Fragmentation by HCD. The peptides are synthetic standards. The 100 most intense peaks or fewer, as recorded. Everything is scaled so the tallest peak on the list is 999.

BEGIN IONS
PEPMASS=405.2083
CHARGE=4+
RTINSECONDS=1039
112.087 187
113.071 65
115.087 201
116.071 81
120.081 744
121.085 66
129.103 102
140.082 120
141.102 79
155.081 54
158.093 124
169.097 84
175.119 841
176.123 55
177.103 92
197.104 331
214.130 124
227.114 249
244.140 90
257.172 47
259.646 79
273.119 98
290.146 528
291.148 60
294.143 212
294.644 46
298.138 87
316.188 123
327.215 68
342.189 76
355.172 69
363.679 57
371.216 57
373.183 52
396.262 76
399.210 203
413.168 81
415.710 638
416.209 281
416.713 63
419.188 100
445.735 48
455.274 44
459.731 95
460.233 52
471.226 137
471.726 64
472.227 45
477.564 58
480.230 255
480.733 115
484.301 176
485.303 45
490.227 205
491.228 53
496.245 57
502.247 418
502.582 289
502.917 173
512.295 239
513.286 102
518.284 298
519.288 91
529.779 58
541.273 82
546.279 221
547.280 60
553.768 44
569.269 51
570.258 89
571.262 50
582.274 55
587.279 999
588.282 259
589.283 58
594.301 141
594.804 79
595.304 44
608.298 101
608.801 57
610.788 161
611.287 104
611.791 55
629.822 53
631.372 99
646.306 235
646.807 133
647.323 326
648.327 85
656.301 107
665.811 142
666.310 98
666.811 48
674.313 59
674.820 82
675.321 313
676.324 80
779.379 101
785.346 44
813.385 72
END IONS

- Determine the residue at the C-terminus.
  It is arginine (R).

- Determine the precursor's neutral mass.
  The calculation (m/z − 1.00728) × 4 returns 1616.804 Da.

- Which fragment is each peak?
    175.119 y1
  290.146 y2
  419.188 y3
  490.227 y4
  587.279 y5
  294.143 y5^2
  415.710 y7^2
  480.230 y8^2
  553.768 y9^2
  582.274 y10^2
  610.788 y11^2
  646.306 y12^2
  502.247 y14^3
  327.215 b3
  455.274 b5
  512.295 b6
  158.093 y1-17
  273.119 y2-17
  569.269 y5-18
  570.258 y5-17
  363.679 y6-17^2
  813.385 y7-17
  471.226 y8-18^2
  484.301 a6
  141.102 PA-28 internal
  169.097 PA internal
  214.130 GR internal
  244.140 SR internal
  298.138 PAE internal
  342.189 GRAG internal
  355.172 ESR-18 internal
  373.183 ESR internal
  413.168 PAED internal
  112.087 Imm-R-17
  120.081 Imm-F
  121.085 Imm-F iso1
  176.123 y1 iso1
  291.148 y2 iso1
  294.644 y5^2 iso1
  416.209 y7^2 iso1
  416.713 y7^2 iso2
  471.726 y8-18^2 iso1
  472.227 y8-18^2 iso2
  480.733 y8^2 iso1
  485.303 a6 iso1
  491.228 y4 iso1
  502.582 y14^3 iso1
  502.917 y14^3 iso2
  571.262 y5-17 iso1
  588.282 y5 iso1
  589.283 y5 iso2
  611.287 y11^2 iso1
  611.791 y11^2 iso2
  646.807 y12^2 iso1

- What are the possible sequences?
  LGRAGGFESRPAEDR 0.99

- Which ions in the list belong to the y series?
  y1, y2, y3, y4, y5, y7, y8, y9, y10, y11, y12 and y14.